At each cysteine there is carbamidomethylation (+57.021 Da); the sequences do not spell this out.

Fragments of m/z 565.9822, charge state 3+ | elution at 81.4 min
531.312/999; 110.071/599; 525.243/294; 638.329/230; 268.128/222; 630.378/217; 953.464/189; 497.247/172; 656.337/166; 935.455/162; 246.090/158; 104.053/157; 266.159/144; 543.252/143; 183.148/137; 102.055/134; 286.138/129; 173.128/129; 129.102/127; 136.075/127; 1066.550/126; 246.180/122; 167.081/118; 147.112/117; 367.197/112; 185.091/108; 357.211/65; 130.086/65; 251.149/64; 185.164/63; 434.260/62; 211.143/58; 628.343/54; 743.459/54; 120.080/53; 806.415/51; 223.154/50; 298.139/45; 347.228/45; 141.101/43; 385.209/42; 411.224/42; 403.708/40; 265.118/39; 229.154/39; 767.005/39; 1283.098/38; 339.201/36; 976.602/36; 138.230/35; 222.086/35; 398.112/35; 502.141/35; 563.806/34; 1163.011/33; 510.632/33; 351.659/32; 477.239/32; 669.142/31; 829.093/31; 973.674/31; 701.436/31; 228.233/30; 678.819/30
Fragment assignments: 147.112 -> y1 +K, 246.180 -> y2 +V, 347.228 -> y3 +T, 434.260 -> y4 +S, 531.312 -> y5 +P, 266.159 -> y5++, 630.378 -> y6 +V, 743.459 -> y7 +I, 543.252 -> b4, 656.337 -> b5 +L, 953.464 -> b8 +PAE, 477.239 -> b8++, 1066.550 -> b9 +I, 129.102 -> y1-H2O, 130.086 -> y1-NH3, 229.154 -> y2-NH3, 525.243 -> b4-H2O, 638.329 -> b5-H2O, 806.415 -> b7-H2O, 403.708 -> b7-H2O++, 935.455 -> b8-H2O, 102.055 -> a1, 265.118 -> a2, 628.343 -> a5, 167.081 -> int. PS-H2O, 183.148 -> int. LP-CO, 185.091 -> int. PS, 211.143 -> int. LP, 223.154 -> int. LH-CO, 251.149 -> int. LH, 268.128 -> int. PST-H2O, 286.138 -> int. PST, 298.139 -> int. PAE, 385.209 -> int. VPST, 411.224 -> int. LPAE, 110.071 -> imm H, 136.075 -> imm Y
Putative peptide: EYLHLPAEIVPSTVK
Assignment confidence: 0.99
PTMs: none
Monoisotopic mass: 1694.9243 Da
Mass error: +0.3 ppm
Share of listed intensity explained: 78%
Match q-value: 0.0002
Organism: Brugia malayi
Residues whose order the peaks leave open: E1-H4, P6-E8

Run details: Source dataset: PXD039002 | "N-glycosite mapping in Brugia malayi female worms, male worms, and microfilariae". Sample organism: Brugia malayi. Conditions of this sample: material: whole worms; time: adult female; treatment: PNGase F deglycosylation in 18O water; extract: total tryptic peptides (no enrichment). The digest was prepared with trypsin. MS2 spectra: HCD, acquired on Q Exactive.